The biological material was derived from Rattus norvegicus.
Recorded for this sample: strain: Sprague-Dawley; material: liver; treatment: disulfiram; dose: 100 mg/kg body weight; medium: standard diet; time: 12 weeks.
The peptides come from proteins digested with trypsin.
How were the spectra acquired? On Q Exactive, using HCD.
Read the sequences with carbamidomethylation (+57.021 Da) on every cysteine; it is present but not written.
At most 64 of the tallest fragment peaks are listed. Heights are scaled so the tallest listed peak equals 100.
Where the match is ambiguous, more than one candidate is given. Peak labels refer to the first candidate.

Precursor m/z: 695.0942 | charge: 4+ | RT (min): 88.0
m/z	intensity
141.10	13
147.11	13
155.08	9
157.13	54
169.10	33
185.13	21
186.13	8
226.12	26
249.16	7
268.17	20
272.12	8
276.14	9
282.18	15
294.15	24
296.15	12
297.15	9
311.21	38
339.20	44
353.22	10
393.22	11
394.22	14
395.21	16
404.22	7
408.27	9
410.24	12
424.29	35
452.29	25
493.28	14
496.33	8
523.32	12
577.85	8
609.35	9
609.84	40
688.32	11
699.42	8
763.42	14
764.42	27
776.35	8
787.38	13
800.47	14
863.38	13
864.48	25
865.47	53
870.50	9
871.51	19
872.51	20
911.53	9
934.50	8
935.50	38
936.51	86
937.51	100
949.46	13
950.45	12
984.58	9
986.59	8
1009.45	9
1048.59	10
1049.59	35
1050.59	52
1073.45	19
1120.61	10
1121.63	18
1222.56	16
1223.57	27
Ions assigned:
- y10, 1073.45
- b2, 185.13
- b5++, 276.14
- b6, 688.32
- b7, 787.38
- b8, 950.45
- y10-CH4SO, 1009.45
- a2, 157.13
Interpretation: ALNDHHVYLEGTLLKPNM[Oxidation]VTAGHAC
Probability: 0.55
Close rivals: n/a
Precursor neutral mass: 2776.348 Da